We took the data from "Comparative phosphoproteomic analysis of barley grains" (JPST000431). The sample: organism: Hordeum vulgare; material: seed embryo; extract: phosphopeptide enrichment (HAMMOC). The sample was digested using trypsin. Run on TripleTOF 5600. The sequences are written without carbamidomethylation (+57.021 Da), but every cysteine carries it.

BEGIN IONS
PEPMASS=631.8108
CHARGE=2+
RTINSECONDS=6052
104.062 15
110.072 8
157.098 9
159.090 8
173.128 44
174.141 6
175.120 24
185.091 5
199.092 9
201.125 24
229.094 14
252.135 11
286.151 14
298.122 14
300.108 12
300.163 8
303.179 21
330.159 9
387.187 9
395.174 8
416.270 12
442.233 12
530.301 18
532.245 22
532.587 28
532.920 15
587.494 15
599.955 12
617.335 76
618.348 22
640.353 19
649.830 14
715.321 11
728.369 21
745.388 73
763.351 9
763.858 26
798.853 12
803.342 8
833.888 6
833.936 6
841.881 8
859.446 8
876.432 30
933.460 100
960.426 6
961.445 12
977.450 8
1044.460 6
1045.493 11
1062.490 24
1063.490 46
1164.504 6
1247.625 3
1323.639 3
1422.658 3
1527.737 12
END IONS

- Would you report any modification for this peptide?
  No, nothing to report.

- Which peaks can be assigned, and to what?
  175.120 (y(1) +R), 303.179 (y(2) +Q), 416.270 (y(3) +I), 530.301 (y(4) +N), 617.335 (y(5) +S), 745.388 (y(6) +Q), 876.432 (y(7) +M), 933.460 (y(8) +G), 1062.490 (y(9) +E), 201.125 (b(2) +SL), 387.187 (b(4) +EG), 286.151 (y(2)-NH3), 300.163 (y(5)-H2O++), 728.369 (y(6)-NH3), 1045.493 (y(9)-NH3), 715.321 (b(7)-H2O), 173.128 (a(2))

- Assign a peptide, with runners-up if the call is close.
  - SLEGMQSNIQR (confidence 0.99)